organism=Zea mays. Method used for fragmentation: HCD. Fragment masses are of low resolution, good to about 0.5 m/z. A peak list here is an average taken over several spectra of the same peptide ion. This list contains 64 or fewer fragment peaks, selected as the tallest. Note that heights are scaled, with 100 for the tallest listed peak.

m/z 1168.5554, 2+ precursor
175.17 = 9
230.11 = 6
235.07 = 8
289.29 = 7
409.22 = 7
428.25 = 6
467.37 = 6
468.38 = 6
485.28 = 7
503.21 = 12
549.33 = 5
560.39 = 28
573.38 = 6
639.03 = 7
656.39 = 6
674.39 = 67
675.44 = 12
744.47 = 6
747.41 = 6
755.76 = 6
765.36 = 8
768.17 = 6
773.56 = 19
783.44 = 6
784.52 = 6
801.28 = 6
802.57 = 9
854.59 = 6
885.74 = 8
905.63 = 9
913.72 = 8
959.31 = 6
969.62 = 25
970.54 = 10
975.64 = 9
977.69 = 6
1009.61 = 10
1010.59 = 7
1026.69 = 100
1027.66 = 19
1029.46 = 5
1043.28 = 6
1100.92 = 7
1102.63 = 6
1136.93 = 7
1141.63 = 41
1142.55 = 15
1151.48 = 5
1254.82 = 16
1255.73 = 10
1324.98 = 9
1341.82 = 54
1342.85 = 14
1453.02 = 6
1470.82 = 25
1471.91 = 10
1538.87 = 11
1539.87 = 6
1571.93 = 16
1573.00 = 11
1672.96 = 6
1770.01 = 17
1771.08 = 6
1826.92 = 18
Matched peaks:
289.29,y_2+
503.21,y_4+
560.39,y_5+
674.39,y_6+
773.56,y_7+
969.62,y_9+
1026.69,y_10+
1141.63,y_11+
1254.82,y_12+
1341.82,y_13+
1470.82,y_14+
1571.93,y_15+
1672.96,y_16+
1770.01,y_17+
885.74,y_17++
1826.92,y_18+
409.22,b_4+
765.36,b_8+
485.28,y_4-H2O+
656.39,y_6-H2O+
854.59,y_8-H2O+
1009.61,y_10-NH3+
549.33,b_6-H2O+
747.41,b_8-H2O+
175.17,b_2+ or y_1+
675.44,y_6+ 13C
970.54,y_9+ 13C
1010.59,y_10-NH3+ 13C
1027.66,y_10+ 13C
1142.55,y_11+ 13C
1255.73,y_12+ 13C
1342.85,y_13+ 13C
1471.91,y_14+ 13C
1573.00,y_15+ 13C
1771.08,y_17+ 13C
Hits:
  SSSM(ox)TGPTTESLDGPVVNGTLNR 0.99
Elemental formula: C94H158N28O39S
Calculated mass: 2335.0962 Da
Explained intensity: 76%
Cleavages seen: 16 of 22